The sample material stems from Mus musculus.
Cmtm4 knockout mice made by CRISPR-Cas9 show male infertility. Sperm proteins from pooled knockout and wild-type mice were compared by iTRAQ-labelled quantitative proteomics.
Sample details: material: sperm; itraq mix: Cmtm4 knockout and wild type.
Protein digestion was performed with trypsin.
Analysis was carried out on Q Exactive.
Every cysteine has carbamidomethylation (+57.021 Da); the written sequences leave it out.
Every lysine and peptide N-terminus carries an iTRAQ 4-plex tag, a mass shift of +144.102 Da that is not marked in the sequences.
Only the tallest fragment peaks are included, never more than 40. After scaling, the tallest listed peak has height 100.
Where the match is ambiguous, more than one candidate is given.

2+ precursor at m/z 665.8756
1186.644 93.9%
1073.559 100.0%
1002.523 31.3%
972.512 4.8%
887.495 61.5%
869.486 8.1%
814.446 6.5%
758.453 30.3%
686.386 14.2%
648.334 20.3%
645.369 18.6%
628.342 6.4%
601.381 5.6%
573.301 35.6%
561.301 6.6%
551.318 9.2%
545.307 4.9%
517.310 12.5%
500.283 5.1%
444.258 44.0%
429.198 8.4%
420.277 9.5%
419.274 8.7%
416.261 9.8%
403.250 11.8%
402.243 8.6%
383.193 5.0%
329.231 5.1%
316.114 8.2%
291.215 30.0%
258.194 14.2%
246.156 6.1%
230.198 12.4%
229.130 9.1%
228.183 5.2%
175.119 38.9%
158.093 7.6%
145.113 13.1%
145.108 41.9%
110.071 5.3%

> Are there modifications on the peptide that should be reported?
None.

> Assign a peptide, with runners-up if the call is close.
IADEIQTGLAR
Estimated confidence: 0.99

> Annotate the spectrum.
1073.559 y10, 887.495 y8, 444.258 b3, 145.108 cleaved tag, 175.119 y1, 573.301 b4, 1002.523 y9, 758.453 y7, 645.369 y6, 686.386 b5, 258.194 b1, 517.310 y5, 230.198 a1, 416.261 y4, 229.130 y2-NH3, 429.198 int. ADEI, 316.114 int. ADE, 869.486 y8-H2O, 158.093 y1-NH3, 814.446 b6, 628.342 y6-NH3, 246.156 y2, 500.283 y5-NH3, 329.231 b2, 545.307 a4, 972.512 b8

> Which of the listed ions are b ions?
b1, b2, b3, b4, b5, b6 and b8.

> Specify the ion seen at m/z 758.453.
The ion y7 accounts for m/z 758.453: the last 7 residues (IQTGLAR), charge 1+.

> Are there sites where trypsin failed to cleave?
None present.